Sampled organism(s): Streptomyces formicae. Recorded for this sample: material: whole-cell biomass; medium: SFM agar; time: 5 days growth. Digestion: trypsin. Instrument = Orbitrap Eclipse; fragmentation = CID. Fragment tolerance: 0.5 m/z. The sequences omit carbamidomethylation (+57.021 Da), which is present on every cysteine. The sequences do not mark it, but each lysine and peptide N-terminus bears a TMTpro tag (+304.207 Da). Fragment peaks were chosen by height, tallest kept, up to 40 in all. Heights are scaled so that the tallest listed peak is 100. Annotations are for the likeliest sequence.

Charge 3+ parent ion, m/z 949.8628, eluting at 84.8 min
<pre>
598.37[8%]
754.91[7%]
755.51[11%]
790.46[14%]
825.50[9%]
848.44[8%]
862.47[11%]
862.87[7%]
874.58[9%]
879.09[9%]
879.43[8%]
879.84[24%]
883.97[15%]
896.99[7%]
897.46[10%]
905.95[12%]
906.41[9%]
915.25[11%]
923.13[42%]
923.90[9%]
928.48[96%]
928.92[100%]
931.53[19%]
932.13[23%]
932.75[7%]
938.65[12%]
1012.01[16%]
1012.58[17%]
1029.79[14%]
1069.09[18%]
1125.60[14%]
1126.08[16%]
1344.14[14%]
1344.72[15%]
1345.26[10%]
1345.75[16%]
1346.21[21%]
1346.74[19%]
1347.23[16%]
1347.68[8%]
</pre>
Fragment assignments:
| m/z | ion |
|---|---|
| 598.37 | y2 +M(ox)K |
| 825.50 | y4 +NL |
| 938.65 | y5 +L |
| 1029.79 | y12^2 |
| 790.46 | b5 |
| 862.47 | b10^2 |
| 905.95 | b11^2 +S |
| 1012.01 | b13^2 +VL |
| 1069.09 | b14^2 +N |
| 1126.08 | b15^2 +L |
| 896.99 | b11-H2O^2 |
Proposed peptide: ALEGDKEWGESVLNLM(ox)K
Assignment confidence: highly likely
Elemental formula: C108[13C]21H210N24[15N]6O38S
Theoretical neutral mass: 2846.5670 Da
Precursor mass error: -0.1 ppm
Backbone bonds with an ion: 7 of 16
From protein: Elongation factor Tu (tuf, A0A291QDM5)